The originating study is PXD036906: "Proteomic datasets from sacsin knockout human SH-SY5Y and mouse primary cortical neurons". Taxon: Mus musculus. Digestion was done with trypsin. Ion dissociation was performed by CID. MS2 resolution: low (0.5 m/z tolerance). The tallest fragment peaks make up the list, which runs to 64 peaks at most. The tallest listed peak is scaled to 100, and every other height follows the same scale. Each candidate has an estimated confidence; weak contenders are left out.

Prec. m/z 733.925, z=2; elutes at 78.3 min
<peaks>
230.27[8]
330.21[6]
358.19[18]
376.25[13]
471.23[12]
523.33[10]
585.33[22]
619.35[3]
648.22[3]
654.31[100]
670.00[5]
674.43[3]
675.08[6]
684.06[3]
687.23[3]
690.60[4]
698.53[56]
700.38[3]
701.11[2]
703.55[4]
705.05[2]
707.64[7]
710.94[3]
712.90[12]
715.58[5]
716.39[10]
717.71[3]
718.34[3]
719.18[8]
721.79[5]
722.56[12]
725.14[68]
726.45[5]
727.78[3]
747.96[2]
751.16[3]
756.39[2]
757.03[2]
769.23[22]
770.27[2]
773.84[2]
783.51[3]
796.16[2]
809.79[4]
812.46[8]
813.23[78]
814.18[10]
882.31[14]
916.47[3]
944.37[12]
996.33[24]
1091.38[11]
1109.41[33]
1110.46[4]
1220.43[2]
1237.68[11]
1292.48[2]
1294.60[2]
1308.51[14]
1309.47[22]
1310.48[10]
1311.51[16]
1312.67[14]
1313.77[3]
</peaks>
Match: (tmt)-QLNLDMFK(tmt)
P(correct): 99%
Lower-ranked matches: nothing close
Modified residues: a TMT 6/10/11-plex tag on the N-terminus and a TMT 6/10/11-plex tag on K8
Backbone bonds with an ion: 7 of 7
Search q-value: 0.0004
Protein: Clavesin-1 (Clvs1, Q9D4C9)
Protein's organism: Mus musculus
What each peak is: 330.21 = a_1, 358.19 = b_1, 376.25 = y_1, 471.23 = b_2, 523.33 = y_2, 585.33 = b_3, 654.31 = y_3, 698.53 = b_4, 725.14 = parent-H2O^2+, 751.16 = y_4-H2O, 769.23 = y_4, 770.27 = y_4 13C, 813.23 = b_5, 814.18 = b_5 13C, 882.31 = y_5, 916.47 = a_6, 944.37 = b_6, 996.33 = y_6, 1091.38 = b_7, 1109.41 = y_7, 1110.46 = y_7 13C